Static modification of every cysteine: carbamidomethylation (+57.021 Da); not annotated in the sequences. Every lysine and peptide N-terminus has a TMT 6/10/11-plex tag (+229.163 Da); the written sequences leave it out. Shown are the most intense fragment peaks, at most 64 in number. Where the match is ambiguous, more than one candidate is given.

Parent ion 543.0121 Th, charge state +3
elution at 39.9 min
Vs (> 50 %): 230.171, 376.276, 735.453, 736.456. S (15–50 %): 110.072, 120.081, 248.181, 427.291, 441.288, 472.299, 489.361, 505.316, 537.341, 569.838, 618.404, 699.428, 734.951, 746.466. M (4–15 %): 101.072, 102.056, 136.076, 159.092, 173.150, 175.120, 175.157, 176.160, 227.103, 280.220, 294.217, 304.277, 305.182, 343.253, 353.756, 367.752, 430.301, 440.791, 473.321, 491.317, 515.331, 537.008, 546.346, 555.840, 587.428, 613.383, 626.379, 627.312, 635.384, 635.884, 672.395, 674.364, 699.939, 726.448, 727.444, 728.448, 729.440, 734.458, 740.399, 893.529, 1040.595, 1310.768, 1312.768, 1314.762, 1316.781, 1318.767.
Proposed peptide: KFFQEIK
Match probability: 99%
Mods: only the fixed ones
Molecular formula: C70[13C]12H130N13[15N]3O17
Monoisotopic mass: 1626.0113 Da
Bond coverage: 6 of 6
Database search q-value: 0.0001
Observed mass: 1626.014 Da
Order taken from the database: none
Labelled peaks:
- 101.072: imm Q
- 102.056: imm E
- 120.081: imm F
- 230.171: tag ion
- 294.217: b1²⁺
- 367.752: b2²⁺
- 376.276: y1
- 441.288: b3²⁺
- 489.361: y2
- 505.316: b4²⁺
- 537.008: precursor-H2O³⁺
- 537.341: precursor-NH3³⁺
- 569.838: b5²⁺
- 587.428: b1
- 618.404: y3
- 626.379: b6²⁺
- 728.448: y4-H2O
- 729.440: y4-NH3
- 746.466: y4
- 893.529: y5
- 1040.595: y6

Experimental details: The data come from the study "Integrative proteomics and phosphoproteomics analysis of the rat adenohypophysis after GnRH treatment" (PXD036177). Species of origin: Rattus norvegicus. The peptides result from digestion with trypsin. Acquisition: HCD on Q Exactive HF.